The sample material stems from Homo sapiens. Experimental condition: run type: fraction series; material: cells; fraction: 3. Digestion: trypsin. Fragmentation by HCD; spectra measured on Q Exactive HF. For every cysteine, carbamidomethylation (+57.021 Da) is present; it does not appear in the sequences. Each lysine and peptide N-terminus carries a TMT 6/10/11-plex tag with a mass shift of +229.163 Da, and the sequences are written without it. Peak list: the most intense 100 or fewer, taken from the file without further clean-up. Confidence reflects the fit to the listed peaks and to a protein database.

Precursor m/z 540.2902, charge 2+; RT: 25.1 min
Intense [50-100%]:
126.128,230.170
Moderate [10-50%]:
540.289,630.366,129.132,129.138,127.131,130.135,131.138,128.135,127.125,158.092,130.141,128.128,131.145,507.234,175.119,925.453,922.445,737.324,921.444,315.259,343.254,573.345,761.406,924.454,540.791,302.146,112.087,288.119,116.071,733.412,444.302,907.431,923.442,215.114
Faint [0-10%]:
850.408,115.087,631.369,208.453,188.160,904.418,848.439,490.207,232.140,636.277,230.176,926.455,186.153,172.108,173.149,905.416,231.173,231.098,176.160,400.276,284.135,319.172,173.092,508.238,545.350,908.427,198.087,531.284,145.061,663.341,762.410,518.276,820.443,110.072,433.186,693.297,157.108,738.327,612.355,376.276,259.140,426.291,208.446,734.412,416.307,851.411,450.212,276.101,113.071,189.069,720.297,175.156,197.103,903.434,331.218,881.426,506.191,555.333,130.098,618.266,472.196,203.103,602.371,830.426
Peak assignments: tag reporter at 126.128 | tag ion at 230.170 | p++ at 540.289 | b(4) at 630.366 | tag reporter at 129.132 | tag reporter at 129.138 | tag reporter at 127.131 | tag reporter at 130.135 | tag reporter at 131.138 | tag reporter at 128.135 | tag reporter at 127.125 | y(1)-NH3 at 158.092 | tag reporter at 130.141 | tag reporter at 128.128 | tag reporter at 131.145 | y(5) at 507.234 | y(1) at 175.119 | y(7) at 737.324 | a(1) at 315.259 | b(1) at 343.254 | b(3) at 573.345 | b(5) at 761.406 | p++ isotope at 540.791 | y(3)-NH3 at 302.146 | R-NH3 immonium at 112.087 | int(TEG) at 288.119 | a(5) at 733.412 | b(2) at 444.302 | y(2)-NH3 at 215.114 | b(4) isotope at 631.369 | b(6) at 848.439 | y(5)-NH3 at 490.207 | y(2) at 232.140 | y(6) at 636.277 | tag ion isotope at 231.173 | int(TE) at 231.098 | y(3) at 319.172 | y(5) isotope at 508.238 | a(3) at 545.350 | p-H2O++ at 531.284 | int(SG) at 145.061 | b(5) isotope at 762.410 | a(6) at 820.443 | y(4)-NH3 at 433.186 | y(1)-H2O at 157.108 | y(7) isotope at 738.327 | b(4)-H2O at 612.355 | b(2)-H2O at 426.291 | a(5) isotope at 734.412 | a(2) at 416.307 | y(4) at 450.212 | int(GMS) at 276.101 | int(GM) at 189.069 | y(7)-NH3 at 720.297 | b(3)-H2O at 555.333 | y(6)-H2O at 618.266 | int(TE-CO) at 203.103 | a(4) at 602.371 | b(6)-H2O at 830.426
Leading candidate: LTEGMSGR [99%]
Modified residues: only the fixed ones | Cleavages seen: 7 of 7 | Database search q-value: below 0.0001 | Measured neutral mass: 1078.566 Da | Order not fixed by the main ion series: none